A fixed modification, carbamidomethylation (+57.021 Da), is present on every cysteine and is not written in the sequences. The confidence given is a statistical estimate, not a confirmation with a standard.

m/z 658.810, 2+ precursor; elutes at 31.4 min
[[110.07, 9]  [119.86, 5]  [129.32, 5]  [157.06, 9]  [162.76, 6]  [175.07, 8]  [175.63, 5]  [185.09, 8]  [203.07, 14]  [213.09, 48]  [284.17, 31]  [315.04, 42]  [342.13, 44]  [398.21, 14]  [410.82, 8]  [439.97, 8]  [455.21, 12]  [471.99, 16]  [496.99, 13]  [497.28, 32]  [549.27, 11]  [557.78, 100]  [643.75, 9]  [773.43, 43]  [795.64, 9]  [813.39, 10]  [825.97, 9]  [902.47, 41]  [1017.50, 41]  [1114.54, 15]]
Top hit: SDPN[Deamidated]ELYVNHK
Conf.: 99%
Elemental formula: C57H85N15O21 | Share of listed intensity explained: 75% | Bonds covered: 7 of 10 | Order not shown by the fragments: S1-D2, L6-Y7, H10-K11
Ions assigned:
mz,ion
284.17,y2
398.21,y3
497.28,y4
773.43,y6
902.47,y7
1017.50,y8
1114.54,y9
557.78,y9(2+)
203.07,b2
549.27,y9-NH3(2+)
175.07,a2
185.09,internal-DP-CO
213.09,internal-DP
342.13,internal-PN[Deamidated]E
455.21,internal-PN[Deamidated]EL
110.07,imm. H

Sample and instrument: Material from Homo sapiens was analysed. For these spectra the fragmentation method was HCD.